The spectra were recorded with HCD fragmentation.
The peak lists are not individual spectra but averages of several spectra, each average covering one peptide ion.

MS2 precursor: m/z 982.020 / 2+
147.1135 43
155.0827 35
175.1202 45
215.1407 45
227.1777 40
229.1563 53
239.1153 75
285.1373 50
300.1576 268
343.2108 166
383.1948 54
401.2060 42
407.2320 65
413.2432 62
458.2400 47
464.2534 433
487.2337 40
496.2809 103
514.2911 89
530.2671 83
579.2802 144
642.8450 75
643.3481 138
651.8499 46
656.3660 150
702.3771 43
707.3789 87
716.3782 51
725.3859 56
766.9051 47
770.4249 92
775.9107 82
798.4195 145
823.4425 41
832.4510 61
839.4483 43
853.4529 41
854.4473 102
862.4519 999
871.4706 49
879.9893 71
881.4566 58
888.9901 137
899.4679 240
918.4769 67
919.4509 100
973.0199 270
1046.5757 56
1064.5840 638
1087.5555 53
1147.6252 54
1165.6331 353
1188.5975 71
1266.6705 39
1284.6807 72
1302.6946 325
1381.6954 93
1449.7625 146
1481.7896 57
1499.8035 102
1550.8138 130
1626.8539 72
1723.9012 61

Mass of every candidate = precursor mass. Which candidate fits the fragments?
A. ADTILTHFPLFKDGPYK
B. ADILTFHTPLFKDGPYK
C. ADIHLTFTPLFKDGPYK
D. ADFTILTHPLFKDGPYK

Candidate B, ADILTFHTPLFKDGPYK.

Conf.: 99%
Fragment ions: 147.1135 is y1+; 407.2320 is y3+; 464.2534 is y4+; 579.2802 is y5+; 707.3789 is y6+; 854.4473 is y7+; 1064.5840 is y9+; 1165.6331 is y10+; 1302.6946 is y11+; 651.8499 is y11++; 1449.7625 is y12+; 725.3859 is y12++; 1550.8138 is y13+; 775.9107 is y13++; 832.4510 is y14++; 888.9901 is y15++; 300.1576 is b3+; 413.2432 is b4+; 514.2911 is b5+; 798.4195 is b7+; 899.4679 is b8+; 1499.8035 is b13+; 1046.5757 is y9-H2O+; 1147.6252 is y10-H2O+; 1284.6807 is y11-H2O+; 642.8450 is y11-H2O++; 716.3782 is y12-H2O++; 766.9051 is y13-H2O++; 823.4425 is y14-H2O++; 879.9893 is y15-H2O++; 496.2809 is b5-H2O+; 643.3481 is b6-H2O+; 881.4566 is b8-H2O+; 1481.7896 is b13-H2O+; 770.4249 is a7+; 871.4706 is a8+; 973.0199 is precursor-H2O++; 155.0827 is int(GP); 215.1407 is int(LT); 227.1777 is int(IL); 239.1153 is int(HT); 285.1373 is int(FH); 487.2337 is int(TFHT)